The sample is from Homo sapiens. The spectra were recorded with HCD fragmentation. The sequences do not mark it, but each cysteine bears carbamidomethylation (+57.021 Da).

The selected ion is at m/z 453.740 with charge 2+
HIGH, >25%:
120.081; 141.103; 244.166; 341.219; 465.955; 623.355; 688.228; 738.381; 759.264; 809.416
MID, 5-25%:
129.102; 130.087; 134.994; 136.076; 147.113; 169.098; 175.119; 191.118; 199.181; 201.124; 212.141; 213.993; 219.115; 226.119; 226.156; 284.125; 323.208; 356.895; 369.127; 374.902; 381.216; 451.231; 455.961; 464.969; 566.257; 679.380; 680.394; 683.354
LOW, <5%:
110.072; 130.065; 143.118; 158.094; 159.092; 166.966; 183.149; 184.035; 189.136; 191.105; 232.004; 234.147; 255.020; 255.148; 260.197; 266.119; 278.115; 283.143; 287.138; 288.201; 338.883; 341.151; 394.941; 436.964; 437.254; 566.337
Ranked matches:
1) PADGPQPPK (firm)
Mods: none
Share of listed intensity explained: 47%
Bonds covered: 7 of 8
Interpreted peaks:
341.219 y3
738.381 y7
809.416 y8
141.103 a2
623.355 y6
244.166 y2
169.098 b2
284.125 b3
566.257 b6
129.102 y1-H2O
147.113 y1
323.208 y3-H2O
226.119 internal PQ
130.087 y1-NH3
226.156 y2-H2O
283.143 internal GPQ
566.337 y5